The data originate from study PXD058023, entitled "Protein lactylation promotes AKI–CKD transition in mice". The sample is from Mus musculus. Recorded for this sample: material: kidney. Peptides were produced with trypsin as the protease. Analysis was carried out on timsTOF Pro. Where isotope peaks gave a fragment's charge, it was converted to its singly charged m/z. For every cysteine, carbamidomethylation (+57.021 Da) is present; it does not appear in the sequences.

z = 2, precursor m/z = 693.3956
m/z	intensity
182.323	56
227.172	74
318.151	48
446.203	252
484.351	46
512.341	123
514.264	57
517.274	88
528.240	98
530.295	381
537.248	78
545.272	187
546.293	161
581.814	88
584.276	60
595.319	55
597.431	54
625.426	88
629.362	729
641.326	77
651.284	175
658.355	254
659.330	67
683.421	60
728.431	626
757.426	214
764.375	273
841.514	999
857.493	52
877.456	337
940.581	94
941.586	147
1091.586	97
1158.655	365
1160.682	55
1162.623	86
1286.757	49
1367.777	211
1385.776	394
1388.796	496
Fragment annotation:
- b3, 446.20
- a4, 517.27
- b4-NH3, 528.24
- y5, 530.30
- b4, 545.27
- y6, 629.36
- b5-NH3, 641.33
- b5, 658.36
- y7, 728.43
- b6, 757.43
- y8, 841.51
- y9, 940.58
- y10, 1158.66
- parent, 1385.78
Best hit: NLW(+31.99)VLVVGQTPK [strong, 90%]
Modified residues: dioxidation on W3
Molecular formula: C64H104N16O18
Mass error: +3.7 ppm
Organism: Mus musculus
Neutral mass: 1384.777 Da